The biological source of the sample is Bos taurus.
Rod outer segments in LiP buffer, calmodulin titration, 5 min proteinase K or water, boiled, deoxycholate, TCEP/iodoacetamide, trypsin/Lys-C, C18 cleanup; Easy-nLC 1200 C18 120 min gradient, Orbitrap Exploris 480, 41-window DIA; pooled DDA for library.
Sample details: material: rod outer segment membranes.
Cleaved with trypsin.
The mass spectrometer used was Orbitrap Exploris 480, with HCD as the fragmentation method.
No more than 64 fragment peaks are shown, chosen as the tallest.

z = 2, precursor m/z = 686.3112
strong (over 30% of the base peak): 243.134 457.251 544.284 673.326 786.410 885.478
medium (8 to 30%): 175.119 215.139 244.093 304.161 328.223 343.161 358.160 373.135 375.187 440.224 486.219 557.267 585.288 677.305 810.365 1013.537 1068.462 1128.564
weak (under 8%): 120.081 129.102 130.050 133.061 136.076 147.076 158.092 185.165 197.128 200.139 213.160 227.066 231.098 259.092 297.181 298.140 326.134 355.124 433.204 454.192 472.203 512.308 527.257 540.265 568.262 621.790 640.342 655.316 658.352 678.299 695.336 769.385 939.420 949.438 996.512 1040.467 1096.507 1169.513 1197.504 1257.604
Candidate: EEFRDYVEER (confidence 99%)
Elemental formula: C59H86N16O22; Calculated monoisotopic mass: 1370.6103 Da; Error: -1.8 ppm; Explained intensity: 20%; Bond coverage: 7 of 9; Protein: Guanine nucleotide-binding protein G(T) subunit gamma-T1 (GNGT1, P02698); Location: 38-47; Taxon: Bos taurus; Termini: one end was not made by the enzyme
Labelled peaks: 120.081 imm(F); 136.076 imm(Y); 158.092 y1-NH3; 175.119 y1; 231.098 a2; 259.092 b2; 304.161 y2; 433.204 y3; 557.267 y8^2+; 621.790 y9^2+; 677.305 precursor-H2O^2+; 695.336 y5; 810.365 y6; 939.420 b7; 949.438 y7-NH3; 1040.467 a8; 1068.462 b8; 1096.507 y8-NH3; 1169.513 a9; 1197.504 b9